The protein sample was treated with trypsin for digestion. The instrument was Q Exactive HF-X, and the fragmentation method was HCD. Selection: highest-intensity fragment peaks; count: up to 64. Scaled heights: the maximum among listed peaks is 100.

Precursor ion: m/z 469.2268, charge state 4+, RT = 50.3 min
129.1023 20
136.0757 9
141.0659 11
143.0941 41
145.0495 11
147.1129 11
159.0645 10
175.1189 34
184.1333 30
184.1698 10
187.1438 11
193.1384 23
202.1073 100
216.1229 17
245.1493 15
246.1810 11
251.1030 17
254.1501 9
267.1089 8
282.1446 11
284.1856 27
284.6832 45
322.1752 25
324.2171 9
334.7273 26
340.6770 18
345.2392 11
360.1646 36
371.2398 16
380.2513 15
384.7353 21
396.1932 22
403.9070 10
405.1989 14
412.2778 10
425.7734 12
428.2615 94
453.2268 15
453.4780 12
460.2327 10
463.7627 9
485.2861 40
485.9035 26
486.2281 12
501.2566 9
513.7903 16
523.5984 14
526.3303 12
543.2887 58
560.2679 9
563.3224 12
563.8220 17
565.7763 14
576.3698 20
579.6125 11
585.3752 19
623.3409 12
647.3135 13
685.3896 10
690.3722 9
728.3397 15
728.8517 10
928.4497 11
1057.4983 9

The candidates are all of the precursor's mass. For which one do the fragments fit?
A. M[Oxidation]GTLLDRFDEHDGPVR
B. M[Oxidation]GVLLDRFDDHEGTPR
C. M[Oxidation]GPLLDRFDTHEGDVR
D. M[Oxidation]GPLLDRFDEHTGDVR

Candidate A, M[Oxidation]GTLLDRFDEHDGPVR.

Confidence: 99%
Matched peaks:
ion	m/z
y4	428.26
y5	543.29
y1	175.12
y12³⁺	485.90
y7-H2O²⁺	396.19
y6²⁺	340.68
y3	371.24
prec-CH4SO⁴⁺	453.23
y7²⁺	405.20
y13³⁺	523.60
prec-CH4SO⁴⁺ isotope	453.48
b2-CH4SO	141.07
int. GPV	254.15